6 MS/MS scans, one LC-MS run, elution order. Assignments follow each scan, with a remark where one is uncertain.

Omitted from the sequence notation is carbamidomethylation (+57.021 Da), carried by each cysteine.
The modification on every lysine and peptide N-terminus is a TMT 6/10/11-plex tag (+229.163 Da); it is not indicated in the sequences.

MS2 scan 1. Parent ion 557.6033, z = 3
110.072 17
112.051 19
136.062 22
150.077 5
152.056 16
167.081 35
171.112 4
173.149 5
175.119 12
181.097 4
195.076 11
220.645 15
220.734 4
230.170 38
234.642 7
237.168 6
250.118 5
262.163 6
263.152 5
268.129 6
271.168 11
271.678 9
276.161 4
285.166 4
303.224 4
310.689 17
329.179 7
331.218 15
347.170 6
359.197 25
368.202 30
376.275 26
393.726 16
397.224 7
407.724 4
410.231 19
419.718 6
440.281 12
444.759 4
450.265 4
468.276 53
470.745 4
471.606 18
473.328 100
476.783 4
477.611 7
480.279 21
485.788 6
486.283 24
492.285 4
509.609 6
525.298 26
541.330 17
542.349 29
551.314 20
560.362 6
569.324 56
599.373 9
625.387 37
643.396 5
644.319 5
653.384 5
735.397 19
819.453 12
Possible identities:
1) THTPS[+79.9663]PTS[+79.9663]PK	fairly high, 90%
2) THTPS[+79.9663]PT[+79.9663]SPK	very low, 5%
The fragments leave the site open.
Modifications: phosphorylation on S5 and phosphorylation on S8
Monoisotopic mass: 1669.7883 Da
Source protein: Adenylyl cyclase-associated protein 2 (Cap2, Q9CYT6)
Neutral mass: 1669.788 Da
Interpreted peaks (first sequence): {"110.072": "Imm-H", "230.170": "whole tag", "234.642": "b(2)++", "237.168": "y(2)++", "271.678": "y(3)-H3PO4++", "276.161": "b(3)-H2O++", "285.166": "b(3)++", "303.224": "a(1)", "331.218": "b(1)", "368.202": "b(5)-H3PO4++", "376.275": "y(1)", "419.718": "y(5)++", "440.281": "a(2)", "450.265": "b(2)-H2O", "468.276": "b(2)", "473.328": "y(2)", "541.330": "a(3)", "542.349": "y(3)-H3PO4", "551.314": "b(3)-H2O", "569.324": "b(3)", "643.396": "y(4)-H3PO4", "735.397": "b(5)-H3PO4"}

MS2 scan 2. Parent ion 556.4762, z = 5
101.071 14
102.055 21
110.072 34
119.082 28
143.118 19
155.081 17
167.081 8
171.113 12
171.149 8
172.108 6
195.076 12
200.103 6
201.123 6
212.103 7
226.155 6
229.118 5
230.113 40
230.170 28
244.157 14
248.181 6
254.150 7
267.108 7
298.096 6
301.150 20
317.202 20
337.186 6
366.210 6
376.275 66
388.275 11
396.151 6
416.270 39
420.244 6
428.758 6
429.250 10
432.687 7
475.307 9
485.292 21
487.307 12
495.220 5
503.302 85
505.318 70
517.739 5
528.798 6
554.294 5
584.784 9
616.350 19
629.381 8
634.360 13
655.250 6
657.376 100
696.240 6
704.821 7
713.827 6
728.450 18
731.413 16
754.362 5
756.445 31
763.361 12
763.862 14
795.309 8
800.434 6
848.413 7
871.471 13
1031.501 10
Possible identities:
1) SVSPGVTQAVVEEHCAS[+79.9663]PEEK	high, 99%
Modifications: phosphorylation on S17
Monoisotopic mass: 2777.3349 Da
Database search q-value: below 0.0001
Source protein: Microtubule-associated protein 1B (Map1b, P14873)
Neutral mass: 2777.345 Da
Interpreted peaks: {"101.071": "Imm-Q", "102.055": "Imm-E", "110.072": "Imm-H", "143.118": "int. AV-CO", "155.081": "int. PG", "171.113": "int. AV", "172.108": "int. QA-CO", "200.103": "int. QA", "201.123": "int. VT", "212.103": "int. TQ-H2O", "229.118": "int. VE", "230.113": "int. TQ", "230.170": "whole tag", "244.157": "y(2)-H2O++", "254.150": "int. PGV", "267.108": "int. EH", "298.096": "int. HC", "301.150": "int. TQA", "317.202": "b(1)", "366.210": "y(4)++", "376.275": "y(1)", "388.275": "a(2)", "396.151": "int. EEH", "416.270": "b(2)", "475.307": "a(3)", "485.292": "b(3)-H2O", "487.307": "y(2)-H2O", "495.220": "int. VEEH", "503.302": "b(3)", "505.318": "y(2)", "554.294": "int. PGVTQA", "584.784": "y(8)-H3PO4++", "616.350": "y(3)-H2O", "629.381": "a(5)", "634.360": "y(3)", "657.376": "b(5)", "713.827": "y(10)-H3PO4++", "728.450": "a(6)", "731.413": "y(4)", "756.445": "b(6)", "763.361": "y(11)-H3PO4++", "763.862": "y(11)-H3PO4++ M+1", "800.434": "y(5)-H3PO4", "848.413": "y(13)-H3PO4++", "871.471": "y(6)-H3PO4", "1031.501": "y(7)-H3PO4"}

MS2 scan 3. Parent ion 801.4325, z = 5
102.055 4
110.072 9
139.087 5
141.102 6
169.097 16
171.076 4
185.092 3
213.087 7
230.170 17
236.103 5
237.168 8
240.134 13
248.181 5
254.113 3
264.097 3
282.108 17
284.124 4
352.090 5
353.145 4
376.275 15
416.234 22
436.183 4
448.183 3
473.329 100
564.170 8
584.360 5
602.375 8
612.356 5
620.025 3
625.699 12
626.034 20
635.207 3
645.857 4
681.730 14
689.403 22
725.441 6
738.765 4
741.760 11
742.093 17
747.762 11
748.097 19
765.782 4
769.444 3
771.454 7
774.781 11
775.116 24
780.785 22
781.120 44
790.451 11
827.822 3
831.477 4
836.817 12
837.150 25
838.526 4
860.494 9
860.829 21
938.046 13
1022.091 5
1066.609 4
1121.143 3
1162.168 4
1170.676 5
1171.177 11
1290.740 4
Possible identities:
1) ADPVLLNNHSNLKPAPTVPAAPSS[+79.9663]PDATSEPK	medium, 75%
2) ADPVLLNNHSNLKPAPTVPAAPS[+79.9663]SPDATSEPK	very low, 20%
The fragments leave the site open.
Source protein: Cell cycle exit and neuronal differentiation protein 1 (Cend1, Q9JKC6)
Neutral mass: 4002.126 Da
Interpreted peaks (first sequence): {"102.055": "Imm-E", "110.072": "Imm-H", "141.102": "int. PA-CO", "169.097": "int. PA", "185.092": "int. PS", "213.087": "int. DP", "230.170": "whole tag", "237.168": "y(2)++", "240.134": "int. PAA", "284.124": "int. PDA", "352.090": "int. PSS[+79.9663]", "376.275": "y(1)", "416.234": "b(2)", "473.329": "y(2)", "564.170": "int. PSS[+79.9663]PD", "584.360": "y(3)-H2O", "602.375": "y(3)", "612.356": "b(4)", "625.699": "b(13)+++", "626.034": "b(13)+++ M+1", "635.207": "int. PSS[+79.9663]PDA", "645.857": "b(10)++", "681.730": "b(15)+++", "689.403": "y(4)", "725.441": "b(5)", "747.762": "b(17)+++", "748.097": "b(17)+++ M+1", "780.785": "b(18)+++", "781.120": "b(18)+++ M+1", "790.451": "y(5)", "836.817": "b(20)+++", "837.150": "b(20)+++ M+1", "838.526": "b(6)", "860.494": "b(21)+++", "860.829": "b(21)+++ M+1", "938.046": "b(13)++", "1022.091": "b(15)++", "1066.609": "b(8)", "1121.143": "b(17)++", "1162.168": "b(18)-NH3++", "1170.676": "b(18)++", "1171.177": "b(18)++ M+1"}

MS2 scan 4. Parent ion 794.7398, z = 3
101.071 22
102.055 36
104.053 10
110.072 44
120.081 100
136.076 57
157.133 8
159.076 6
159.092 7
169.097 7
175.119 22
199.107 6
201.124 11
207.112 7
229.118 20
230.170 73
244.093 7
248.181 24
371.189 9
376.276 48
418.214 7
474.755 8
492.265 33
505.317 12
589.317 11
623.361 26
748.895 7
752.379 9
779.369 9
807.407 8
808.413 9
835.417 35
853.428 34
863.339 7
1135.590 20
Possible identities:
1) FDPYTLAIDVLDS[+79.9663]PHTIR	fairly high, 90%
Modifications: phosphorylation on S13
Monoisotopic mass: 2381.1871 Da
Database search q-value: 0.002
Source protein: Tyrosine 3-monooxygenase (Th, P24529)
Neutral mass: 2381.198 Da
Interpreted peaks: {"110.072": "Imm-H", "120.081": "Imm-F", "136.076": "Imm-Y", "175.119": "y(1)", "201.124": "int. ID-CO", "229.118": "int. ID", "230.170": "whole tag", "492.265": "b(2)", "589.317": "b(3)", "623.361": "y(5)", "752.379": "b(4)", "807.407": "y(7)-H3PO4", "835.417": "b(5)-H2O", "853.428": "b(5)"}

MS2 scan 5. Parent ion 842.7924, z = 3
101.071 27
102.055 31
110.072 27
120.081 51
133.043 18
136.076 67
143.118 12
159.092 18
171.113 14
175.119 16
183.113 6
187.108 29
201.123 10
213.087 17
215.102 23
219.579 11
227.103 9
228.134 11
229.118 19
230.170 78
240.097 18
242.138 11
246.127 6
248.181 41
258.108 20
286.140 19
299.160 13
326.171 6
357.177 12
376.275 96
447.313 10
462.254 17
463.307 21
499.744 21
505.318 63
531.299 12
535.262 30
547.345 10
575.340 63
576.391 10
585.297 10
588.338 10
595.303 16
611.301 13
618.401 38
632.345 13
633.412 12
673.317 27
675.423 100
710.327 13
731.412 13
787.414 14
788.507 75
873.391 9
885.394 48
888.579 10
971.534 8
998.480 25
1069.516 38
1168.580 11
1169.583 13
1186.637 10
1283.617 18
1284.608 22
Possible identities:
1) YS[+79.9663]IPDLAVDVEQVIGLEK	high, 99%
Modifications: phosphorylation on S2
Monoisotopic mass: 2525.3436 Da
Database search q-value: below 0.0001
Source protein: Rap guanine nucleotide exchange factor 2 (Rapgef2, Q8CHG7)
Neutral mass: 2525.355 Da
Interpreted peaks: {"101.071": "Imm-Q", "102.055": "Imm-E", "136.076": "Imm-Y", "143.118": "int. AV-CO", "171.113": "int. AV", "187.108": "int. VD-CO", "201.123": "int. DL-CO", "213.087": "int. PD", "215.102": "int. VD", "228.134": "int. QV", "229.118": "int. DL", "230.170": "whole tag", "240.097": "int. EQ-H2O", "258.108": "int. EQ", "286.140": "int. AVD", "326.171": "int. IPD", "357.177": "int. VEQ", "376.275": "y(1)", "462.254": "b(2)-H3PO4", "505.318": "y(2)", "575.340": "b(3)-H3PO4", "611.301": "int. PDLAVD", "618.401": "y(3)", "673.317": "b(3)", "675.423": "y(4)", "787.414": "b(5)-H3PO4", "788.507": "y(5)", "885.394": "b(5)", "971.534": "b(7)-H3PO4", "998.480": "b(6)", "1069.516": "b(7)", "1168.580": "b(8)", "1169.583": "b(8) M+1", "1283.617": "b(9)"}

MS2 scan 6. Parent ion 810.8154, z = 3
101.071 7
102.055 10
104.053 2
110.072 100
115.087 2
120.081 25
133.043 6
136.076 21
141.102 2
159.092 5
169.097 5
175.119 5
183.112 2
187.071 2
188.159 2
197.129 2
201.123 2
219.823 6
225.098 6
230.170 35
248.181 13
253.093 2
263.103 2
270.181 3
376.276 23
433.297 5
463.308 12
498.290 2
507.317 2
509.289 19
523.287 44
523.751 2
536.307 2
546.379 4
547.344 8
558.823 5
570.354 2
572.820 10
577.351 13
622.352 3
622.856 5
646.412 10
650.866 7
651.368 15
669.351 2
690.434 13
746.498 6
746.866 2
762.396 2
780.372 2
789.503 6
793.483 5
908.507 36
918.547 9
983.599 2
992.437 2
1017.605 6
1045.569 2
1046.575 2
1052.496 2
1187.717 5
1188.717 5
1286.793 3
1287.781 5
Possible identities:
1) FGLVFDHVVGIVEVINSK	high, 99%
Modifications: only the fixed ones
Monoisotopic mass: 2429.4088 Da
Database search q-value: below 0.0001
Source protein: Adenylyl cyclase-associated protein 2 (Cap2, Q9CYT6)
Neutral mass: 2429.424 Da
Interpreted peaks: {"102.055": "Imm-E", "110.072": "Imm-H", "120.081": "Imm-F", "225.098": "int. DH-CO", "230.170": "whole tag", "253.093": "int. DH", "263.103": "int. FD", "270.181": "int. GLV", "376.276": "y(1)", "463.308": "y(2)", "523.287": "b(7)++", "547.344": "b(3)", "572.820": "b(8)++", "577.351": "y(3)", "622.352": "b(9)++", "646.412": "b(4)", "650.866": "b(10)++", "690.434": "y(4)", "789.503": "y(5)", "793.483": "b(5)", "908.507": "b(6)", "918.547": "y(6)", "1017.605": "y(7)", "1045.569": "b(7)", "1046.575": "b(7) M+1", "1187.717": "y(9)", "1188.717": "y(9) M+1", "1286.793": "y(10)"}

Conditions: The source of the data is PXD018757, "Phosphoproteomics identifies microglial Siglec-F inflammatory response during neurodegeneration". Organism of origin: Mus musculus. Sample details: method: TMT labelled, phosphopeptide enrichment, LC-MS/MS. Protein digestion was performed with trypsin. Fragmentation = HCD.